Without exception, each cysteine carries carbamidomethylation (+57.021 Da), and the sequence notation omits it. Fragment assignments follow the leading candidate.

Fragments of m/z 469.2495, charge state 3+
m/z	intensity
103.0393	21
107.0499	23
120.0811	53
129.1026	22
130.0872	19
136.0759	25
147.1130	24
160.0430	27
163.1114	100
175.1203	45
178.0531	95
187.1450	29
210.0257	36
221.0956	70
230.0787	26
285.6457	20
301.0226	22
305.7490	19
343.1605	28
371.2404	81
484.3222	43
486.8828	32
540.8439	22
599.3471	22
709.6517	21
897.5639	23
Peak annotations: 175.1203 (y1), 371.2404 (y3), 484.3222 (y4), 599.3471 (y5), 230.0787 (b2), 343.1605 (b3), 136.0759 (immonium Y)
Proposed sequence: NDIYSLTDIPVR
Confidence: very high, 99%
PTMs: none
Chemical formula: C62H100N16O21
Precursor mass error: +1.3 ppm
Share of listed intensity explained: 29%
Bonds covered: 6 of 11
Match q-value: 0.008
Precursor neutral mass: 1404.727 Da

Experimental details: Digestion was done with trypsin. Recorded with HCD fragmentation (instrument: Q Exactive).